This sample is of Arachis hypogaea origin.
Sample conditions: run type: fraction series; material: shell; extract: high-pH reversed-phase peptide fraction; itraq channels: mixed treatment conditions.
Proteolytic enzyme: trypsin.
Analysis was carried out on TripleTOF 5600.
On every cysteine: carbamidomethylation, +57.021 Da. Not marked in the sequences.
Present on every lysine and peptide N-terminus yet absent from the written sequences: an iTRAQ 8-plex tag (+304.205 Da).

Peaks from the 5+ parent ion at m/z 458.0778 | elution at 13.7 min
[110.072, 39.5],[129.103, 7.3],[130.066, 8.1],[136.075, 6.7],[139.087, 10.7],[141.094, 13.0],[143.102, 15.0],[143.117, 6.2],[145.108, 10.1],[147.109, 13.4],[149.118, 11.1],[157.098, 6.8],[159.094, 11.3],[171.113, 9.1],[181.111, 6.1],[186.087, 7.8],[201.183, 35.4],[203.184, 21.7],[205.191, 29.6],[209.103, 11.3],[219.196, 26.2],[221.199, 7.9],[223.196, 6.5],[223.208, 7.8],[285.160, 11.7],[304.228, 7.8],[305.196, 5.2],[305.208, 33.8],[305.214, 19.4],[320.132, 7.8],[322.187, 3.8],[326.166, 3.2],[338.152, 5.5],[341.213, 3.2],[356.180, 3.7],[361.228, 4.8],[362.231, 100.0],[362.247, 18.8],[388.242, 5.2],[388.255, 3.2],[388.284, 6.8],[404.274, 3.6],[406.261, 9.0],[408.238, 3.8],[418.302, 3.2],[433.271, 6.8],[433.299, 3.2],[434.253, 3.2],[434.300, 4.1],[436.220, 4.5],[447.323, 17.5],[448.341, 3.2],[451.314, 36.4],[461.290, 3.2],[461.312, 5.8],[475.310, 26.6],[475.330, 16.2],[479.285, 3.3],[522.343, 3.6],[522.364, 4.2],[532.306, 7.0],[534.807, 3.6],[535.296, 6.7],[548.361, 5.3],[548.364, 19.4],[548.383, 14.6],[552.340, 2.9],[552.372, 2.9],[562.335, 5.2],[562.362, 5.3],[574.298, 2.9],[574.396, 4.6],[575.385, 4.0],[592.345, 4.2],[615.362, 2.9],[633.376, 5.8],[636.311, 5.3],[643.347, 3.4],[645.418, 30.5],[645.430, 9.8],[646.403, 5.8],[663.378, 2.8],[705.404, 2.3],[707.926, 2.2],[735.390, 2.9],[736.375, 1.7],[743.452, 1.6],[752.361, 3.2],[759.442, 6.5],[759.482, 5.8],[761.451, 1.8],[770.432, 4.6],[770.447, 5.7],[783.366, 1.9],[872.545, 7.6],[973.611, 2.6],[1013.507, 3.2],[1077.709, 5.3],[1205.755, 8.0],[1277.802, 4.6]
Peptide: GIVANLHAEKPPK - very high
Mods: only the fixed ones
Error: -20.1 ppm
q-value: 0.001
Protein: adenylate kinase (Ahy_A01g002415, A0A445ER63)
Precursor neutral mass: 2285.353 Da
Stretches of unproven order: N5-L6, A8-E9, K10-P11
Peaks accounted for:
  110.07 imm(H)
  305.21 tag ion
  322.19 internal-LHA
  362.23 b1
  434.30 y1-NH3
  447.32 a2
  451.31 y1
  475.31 b2
  532.31 b8-NH3++
  548.36 y2
  574.40 b3
  645.42 b4
  707.93 y7++
  872.55 b6
  1077.71 y4
  1277.80 y6